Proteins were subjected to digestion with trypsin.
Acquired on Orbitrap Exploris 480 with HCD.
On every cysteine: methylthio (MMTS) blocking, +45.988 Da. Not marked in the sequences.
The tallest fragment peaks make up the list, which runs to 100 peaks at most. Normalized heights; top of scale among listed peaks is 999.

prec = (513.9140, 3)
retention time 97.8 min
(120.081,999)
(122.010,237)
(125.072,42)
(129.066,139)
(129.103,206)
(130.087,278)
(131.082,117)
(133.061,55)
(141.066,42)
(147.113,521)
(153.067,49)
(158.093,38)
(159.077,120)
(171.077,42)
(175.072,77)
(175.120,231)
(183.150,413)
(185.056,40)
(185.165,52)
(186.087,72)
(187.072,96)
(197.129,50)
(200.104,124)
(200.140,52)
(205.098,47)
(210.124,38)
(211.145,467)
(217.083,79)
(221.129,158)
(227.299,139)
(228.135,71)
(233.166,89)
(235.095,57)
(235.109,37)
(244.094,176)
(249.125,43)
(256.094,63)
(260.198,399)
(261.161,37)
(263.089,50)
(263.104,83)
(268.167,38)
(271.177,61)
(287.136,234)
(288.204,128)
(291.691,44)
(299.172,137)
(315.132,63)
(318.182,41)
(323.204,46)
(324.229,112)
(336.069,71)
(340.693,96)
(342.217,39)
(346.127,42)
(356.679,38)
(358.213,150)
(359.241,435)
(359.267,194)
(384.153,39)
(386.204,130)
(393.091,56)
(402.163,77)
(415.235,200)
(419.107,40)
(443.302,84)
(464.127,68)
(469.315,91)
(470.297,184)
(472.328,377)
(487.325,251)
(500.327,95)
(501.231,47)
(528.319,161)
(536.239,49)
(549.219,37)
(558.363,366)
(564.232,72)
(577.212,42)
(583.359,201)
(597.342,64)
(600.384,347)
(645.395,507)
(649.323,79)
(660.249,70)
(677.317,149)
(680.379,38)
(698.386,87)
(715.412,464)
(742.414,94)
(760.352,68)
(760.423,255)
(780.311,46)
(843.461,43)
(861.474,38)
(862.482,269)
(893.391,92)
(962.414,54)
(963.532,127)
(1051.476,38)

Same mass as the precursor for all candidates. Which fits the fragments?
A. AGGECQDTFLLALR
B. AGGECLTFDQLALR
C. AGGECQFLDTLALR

B; AGGECLTFDQLALR. Series b and y, matched ions: 8 for A, 14 for B and 8 for C.

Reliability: firm
What each peak is: 120.081 is F immonium, 129.066 is b2, 158.093 is a3, 175.120 is y1, 186.087 is b3, 244.094 is internal GGE, 271.177 is y2-17, 287.136 is a4, 288.204 is y2, 315.132 is b4, 336.069 is internal GEC, 342.217 is y3-17, 358.213 is y6(2+), 359.241 is y3, 393.091 is internal GGEC, 464.127 is b5, 472.328 is y4, 549.219 is a6, 577.212 is b6, 583.359 is y5-17, 600.384 is y5, 660.249 is b7-18, 698.386 is y6-17, 715.412 is y6, 862.482 is y7, 963.532 is y8